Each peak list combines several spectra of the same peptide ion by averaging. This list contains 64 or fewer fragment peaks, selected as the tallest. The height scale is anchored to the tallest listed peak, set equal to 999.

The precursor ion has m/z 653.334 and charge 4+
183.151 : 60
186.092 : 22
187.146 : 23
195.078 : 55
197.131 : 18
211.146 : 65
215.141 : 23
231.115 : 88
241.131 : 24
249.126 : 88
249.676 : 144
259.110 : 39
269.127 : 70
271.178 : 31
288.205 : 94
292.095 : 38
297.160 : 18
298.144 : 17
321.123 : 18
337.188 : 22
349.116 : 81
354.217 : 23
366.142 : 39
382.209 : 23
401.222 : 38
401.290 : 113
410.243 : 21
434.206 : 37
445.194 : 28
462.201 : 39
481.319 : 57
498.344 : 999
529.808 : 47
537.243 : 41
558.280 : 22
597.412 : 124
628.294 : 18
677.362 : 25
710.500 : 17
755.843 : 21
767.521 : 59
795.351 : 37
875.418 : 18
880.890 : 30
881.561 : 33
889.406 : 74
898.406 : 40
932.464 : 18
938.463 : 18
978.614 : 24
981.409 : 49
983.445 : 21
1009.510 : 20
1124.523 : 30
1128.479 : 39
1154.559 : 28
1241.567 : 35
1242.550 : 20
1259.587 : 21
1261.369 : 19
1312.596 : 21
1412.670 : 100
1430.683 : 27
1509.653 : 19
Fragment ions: 288.205 y2+ +LR, 401.290 y3+ +L, 498.344 y4+ +P, 249.676 y4++, 597.412 y5+ +V, 710.500 y6+ +L, 767.521 y7+ +G, 881.561 y8+ +N, 978.614 y9+ +P, 1259.587 b11+, 271.178 y2-NH3+, 481.319 y4-NH3+, 259.110 b2-H2O+, 795.351 b7-H2O+, 981.409 b9-H2O+, 1128.479 b10-H2O+, 1241.567 b11-H2O+, 1242.550 b11-NH3+, 1312.596 b12-H2O+, 249.126 a2+, 183.151 int. PL-CO, 197.131 int. VP, 211.146 int. PL, 269.127 int. PNG, 382.209 int. PNGL
Best hit: EFGINHDADFLAM(+57.02)NPNGLVPLLR [90%]
Modified residues: carbamidomethylation on M13
Calculated monoisotopic mass: 2609.3060 Da
Share of listed intensity explained: 64%
Cleavages seen: 9 of 22
Protein: Glutathione S-transferase GstB (gstB, P0ACA7)
Location: 35-57

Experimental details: Sample from Escherichia coli. Precursors were fragmented using HCD.